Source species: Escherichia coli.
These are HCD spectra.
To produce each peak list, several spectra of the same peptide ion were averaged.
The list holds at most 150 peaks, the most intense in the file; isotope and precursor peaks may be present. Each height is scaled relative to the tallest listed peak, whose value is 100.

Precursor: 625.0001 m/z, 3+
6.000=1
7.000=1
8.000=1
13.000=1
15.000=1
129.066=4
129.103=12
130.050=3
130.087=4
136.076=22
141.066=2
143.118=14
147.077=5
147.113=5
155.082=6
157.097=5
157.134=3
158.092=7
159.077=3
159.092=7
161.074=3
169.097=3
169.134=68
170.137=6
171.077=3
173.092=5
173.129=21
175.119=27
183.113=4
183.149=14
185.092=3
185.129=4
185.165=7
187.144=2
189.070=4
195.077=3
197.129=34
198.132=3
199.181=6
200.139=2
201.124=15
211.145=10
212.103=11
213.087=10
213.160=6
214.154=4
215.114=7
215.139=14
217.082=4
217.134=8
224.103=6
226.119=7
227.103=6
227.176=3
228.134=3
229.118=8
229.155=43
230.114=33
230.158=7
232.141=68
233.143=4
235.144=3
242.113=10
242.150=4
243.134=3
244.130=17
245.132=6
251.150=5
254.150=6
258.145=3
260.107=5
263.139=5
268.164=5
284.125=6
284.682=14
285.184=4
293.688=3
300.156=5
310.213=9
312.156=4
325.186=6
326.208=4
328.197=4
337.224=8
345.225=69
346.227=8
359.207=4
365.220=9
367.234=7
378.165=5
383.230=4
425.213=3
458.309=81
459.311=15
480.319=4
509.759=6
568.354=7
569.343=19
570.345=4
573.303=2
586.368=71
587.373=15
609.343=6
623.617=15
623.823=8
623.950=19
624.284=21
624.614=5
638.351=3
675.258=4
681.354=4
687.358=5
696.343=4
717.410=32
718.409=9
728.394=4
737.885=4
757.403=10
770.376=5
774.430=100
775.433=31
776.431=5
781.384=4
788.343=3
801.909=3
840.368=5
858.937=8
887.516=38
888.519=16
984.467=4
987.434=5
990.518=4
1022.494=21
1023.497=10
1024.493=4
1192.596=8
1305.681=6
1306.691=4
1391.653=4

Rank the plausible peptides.
ACTQPVLGICLGMQLLGR
Match confidence: 0.98

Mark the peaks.
158.09  y1-NH3
161.07  internal GM-CO
169.13  internal PV-CO
170.14  internal PV-CO iso1
175.12  y1
185.17  internal VL-CO
189.07  internal GM
197.13  internal PV
198.13  internal PV iso1
199.18  internal LL-CO
212.10  internal TQ-H2O
213.16  internal VL
214.15  internal QL-CO
215.11  y2-NH3
226.12  internal QP
227.18  internal LL
230.11  internal TQ
232.14  y2
233.14  y2 iso1
242.15  internal QL
260.11  internal MQ
293.69  y5^2
310.21  internal PVL
325.19  internal QPV
328.20  y3-NH3
345.23  y3
346.23  y3 iso1
359.21  y6^2
367.23  internal PVLG
458.31  y4
459.31  y4 iso1
480.32  internal PVLGI
569.34  y5-NH3
570.35  y5-NH3 iso1
586.37  y5
587.37  y5 iso1
696.34  b7-NH3
717.41  y6
718.41  y6 iso1
757.40  y7-NH3
774.43  y7
775.43  y7 iso1
776.43  y7 iso2
887.52  y8
888.52  y8 iso1
990.52  y9

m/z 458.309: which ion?
The peak at m/z 458.309 is y4: the last 4 residues (LLGR), charge 1+.

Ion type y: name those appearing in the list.
y1, y2, y3, y4, y5, y6, y7, y8 and y9.